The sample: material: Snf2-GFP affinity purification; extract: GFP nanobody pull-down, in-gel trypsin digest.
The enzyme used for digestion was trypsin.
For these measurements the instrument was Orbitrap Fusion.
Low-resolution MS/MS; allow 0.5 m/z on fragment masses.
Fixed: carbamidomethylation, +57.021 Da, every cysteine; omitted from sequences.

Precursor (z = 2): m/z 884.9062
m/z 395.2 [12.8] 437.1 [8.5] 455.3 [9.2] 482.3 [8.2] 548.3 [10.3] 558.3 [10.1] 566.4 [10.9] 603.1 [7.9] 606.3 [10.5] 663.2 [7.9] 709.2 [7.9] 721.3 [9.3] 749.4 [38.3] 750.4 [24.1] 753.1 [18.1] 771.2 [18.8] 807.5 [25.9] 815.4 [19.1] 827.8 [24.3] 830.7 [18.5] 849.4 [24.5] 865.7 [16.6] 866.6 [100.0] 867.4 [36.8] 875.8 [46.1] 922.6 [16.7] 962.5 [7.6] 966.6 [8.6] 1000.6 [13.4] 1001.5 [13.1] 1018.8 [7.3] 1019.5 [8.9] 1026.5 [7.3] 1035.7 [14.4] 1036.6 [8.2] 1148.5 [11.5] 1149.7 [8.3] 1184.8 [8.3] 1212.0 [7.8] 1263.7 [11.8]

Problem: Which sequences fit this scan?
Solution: ESCEDILDLKEFDR - near certain

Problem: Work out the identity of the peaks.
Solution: 875.8 = precursor-H2O 2+, 807.5 = y6, 922.6 = y7, 1035.7 = y8, 1263.7 = y10, 1148.5 = y9, 566.4 = y4, 548.3 = y4-H2O, 437.1 = y3, 1149.7 = y9 isotope, 1036.6 = y8 isotope, 603.1 = b5-H2O, 962.5 = b8, 1018.8 = y8-NH3

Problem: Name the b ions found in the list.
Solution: b8.